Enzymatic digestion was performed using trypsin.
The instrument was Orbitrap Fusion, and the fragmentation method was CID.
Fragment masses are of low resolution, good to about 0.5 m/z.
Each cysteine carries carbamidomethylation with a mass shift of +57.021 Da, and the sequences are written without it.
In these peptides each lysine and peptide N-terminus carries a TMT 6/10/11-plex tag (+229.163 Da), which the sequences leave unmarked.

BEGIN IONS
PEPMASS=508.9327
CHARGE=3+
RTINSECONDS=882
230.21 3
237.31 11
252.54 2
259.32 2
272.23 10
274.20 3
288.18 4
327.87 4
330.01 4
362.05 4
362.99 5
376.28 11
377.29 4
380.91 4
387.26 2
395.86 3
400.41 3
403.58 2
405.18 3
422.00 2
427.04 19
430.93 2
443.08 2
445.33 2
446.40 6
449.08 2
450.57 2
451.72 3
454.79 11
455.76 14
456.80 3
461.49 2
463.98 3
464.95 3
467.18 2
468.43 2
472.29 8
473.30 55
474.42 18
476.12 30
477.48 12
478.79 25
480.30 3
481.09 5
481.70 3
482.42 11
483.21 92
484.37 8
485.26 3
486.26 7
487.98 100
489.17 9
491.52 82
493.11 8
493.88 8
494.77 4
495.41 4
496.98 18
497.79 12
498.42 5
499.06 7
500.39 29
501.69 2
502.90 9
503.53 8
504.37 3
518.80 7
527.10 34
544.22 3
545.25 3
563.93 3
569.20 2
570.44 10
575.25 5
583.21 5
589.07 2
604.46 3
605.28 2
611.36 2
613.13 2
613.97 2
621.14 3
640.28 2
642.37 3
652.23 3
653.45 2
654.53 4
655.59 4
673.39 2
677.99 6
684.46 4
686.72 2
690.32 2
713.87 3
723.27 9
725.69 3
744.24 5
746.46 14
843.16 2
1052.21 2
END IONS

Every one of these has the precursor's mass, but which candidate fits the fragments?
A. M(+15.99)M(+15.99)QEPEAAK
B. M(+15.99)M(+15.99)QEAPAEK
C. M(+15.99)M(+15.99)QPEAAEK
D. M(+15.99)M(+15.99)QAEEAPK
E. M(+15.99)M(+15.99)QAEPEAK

Option D.

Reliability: confident
Assignments:
y2++ 237.31
y1 376.28
b5++ 427.04
y2 473.30
y2 isotope 474.42
b6-H2O++ 482.42
b6++ 491.52
precursor-H2O+++ 502.90
b7++ 527.10
b3 652.23
y4 673.39
b4 723.27